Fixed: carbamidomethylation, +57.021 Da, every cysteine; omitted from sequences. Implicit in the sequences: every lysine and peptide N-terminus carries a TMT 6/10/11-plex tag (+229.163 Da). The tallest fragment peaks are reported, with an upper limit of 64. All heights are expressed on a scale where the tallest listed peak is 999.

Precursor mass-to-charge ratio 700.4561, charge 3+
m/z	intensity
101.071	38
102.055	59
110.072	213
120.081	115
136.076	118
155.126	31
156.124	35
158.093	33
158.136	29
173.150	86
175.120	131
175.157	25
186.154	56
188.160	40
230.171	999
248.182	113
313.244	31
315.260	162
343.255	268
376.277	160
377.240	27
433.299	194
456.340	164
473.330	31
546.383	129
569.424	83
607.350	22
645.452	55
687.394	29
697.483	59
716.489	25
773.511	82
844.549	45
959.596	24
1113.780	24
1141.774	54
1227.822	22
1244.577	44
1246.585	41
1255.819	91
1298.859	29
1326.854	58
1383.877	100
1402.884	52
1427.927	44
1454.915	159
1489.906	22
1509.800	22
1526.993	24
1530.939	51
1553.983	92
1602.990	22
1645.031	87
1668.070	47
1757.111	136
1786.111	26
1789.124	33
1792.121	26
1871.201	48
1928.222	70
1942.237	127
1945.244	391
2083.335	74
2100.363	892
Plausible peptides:
* ILLQSKNAGAVIGK (99%)
Mods: only the fixed ones
Precursor mass error: +0.9 ppm
Intensity explained: 50%
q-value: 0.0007
Protein match: Heterogeneous nuclear ribonucleoprotein K (HNRNPK, P61978)
Precursor neutral mass: 2098.346 Da
Fragment matches:
101.071	38	immonium Q
102.055	59	?
110.072	213	?
120.081	115	?
136.076	118	?
155.126	31	?
156.124	35	?
158.093	33	?
158.136	29	?
173.150	86	?
175.120	131	?
175.157	25	?
186.154	56	?
188.160	40	?
230.171	999	cleaved tag
248.182	113	?
313.244	31	?
315.260	162	a1
343.255	268	b1
376.277	160	y1
377.240	27	?
433.299	194	y2
456.340	164	b2
473.330	31	?
546.383	129	y3
569.424	83	b3
607.350	22	?
645.452	55	y4
687.394	29	?
697.483	59	b4
716.489	25	y5
773.511	82	y6
844.549	45	y7
959.596	24	?
1113.780	24	a6
1141.774	54	b6
1227.822	22	a7
1244.577	44	?
1246.585	41	?
1255.819	91	b7
1298.859	29	a8
1326.854	58	b8
1383.877	100	b9
1402.884	52	y10
1427.927	44	?
1454.915	159	b10
1489.906	22	?
1509.800	22	?
1526.993	24	?
1530.939	51	y11
1553.983	92	b11
1602.990	22	?
1645.031	87	?
1668.070	47	?
1757.111	136	y13
1786.111	26	?
1789.124	33	?
1792.121	26	?
1871.201	48	?
1928.222	70	?
1942.237	127	?
1945.244	391	?
2083.335	74	?
2100.363	892	?

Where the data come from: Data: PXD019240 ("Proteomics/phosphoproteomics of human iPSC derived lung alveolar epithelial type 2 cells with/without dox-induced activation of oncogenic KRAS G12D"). Sample source (organism): Homo sapiens. Proteolysis: trypsin. Data were collected on Q Exactive HF-X. Multiply charged fragments may be listed at their singly charged m/z, since the data were charge-deconvoluted.